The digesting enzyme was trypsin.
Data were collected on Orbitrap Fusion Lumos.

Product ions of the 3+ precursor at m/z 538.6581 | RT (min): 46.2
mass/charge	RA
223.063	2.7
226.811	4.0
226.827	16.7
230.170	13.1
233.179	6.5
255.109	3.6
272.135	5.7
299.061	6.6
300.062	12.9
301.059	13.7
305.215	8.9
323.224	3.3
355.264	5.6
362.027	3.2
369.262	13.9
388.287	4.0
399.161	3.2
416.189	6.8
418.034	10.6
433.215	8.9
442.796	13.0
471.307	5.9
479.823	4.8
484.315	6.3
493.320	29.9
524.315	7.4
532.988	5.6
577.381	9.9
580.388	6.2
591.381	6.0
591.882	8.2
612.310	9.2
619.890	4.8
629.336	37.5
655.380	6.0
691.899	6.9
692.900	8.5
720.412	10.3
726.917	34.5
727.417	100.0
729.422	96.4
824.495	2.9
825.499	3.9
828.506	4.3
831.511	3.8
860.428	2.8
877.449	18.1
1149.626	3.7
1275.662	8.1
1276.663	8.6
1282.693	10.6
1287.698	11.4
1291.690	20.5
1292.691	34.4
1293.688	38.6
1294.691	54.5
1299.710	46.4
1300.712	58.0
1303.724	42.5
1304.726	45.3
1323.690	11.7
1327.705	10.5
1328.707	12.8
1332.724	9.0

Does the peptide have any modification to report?
Yes, it has a TMTpro tag on the N-terminus and a TMTpro tag on K1.

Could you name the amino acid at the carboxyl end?
Arginine (R).

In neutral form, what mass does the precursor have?
Mass (neutral) 1612.952 Da, computed as (m/z − 1.00728) × 3.

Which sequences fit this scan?
(+304.21)-K(+304.21)FTPVGSNR [99%]

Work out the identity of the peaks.
y4 = 433.215 | y6 = 629.336 | y8 = 877.449 | b1²⁺ = 369.262 | b2²⁺ = 442.796 | b3²⁺ = 493.320 | b5²⁺ = 591.381 | b6²⁺ = 619.890 | y2-NH3 = 272.135 | y4-NH3 = 416.189 | y6-NH3 = 612.310 | y8-NH3 = 860.428 | b3-H2O²⁺ = 484.315 | prec-NH3³⁺ = 532.988 | intact tag = 305.215 | b5²⁺ M+1 = 591.882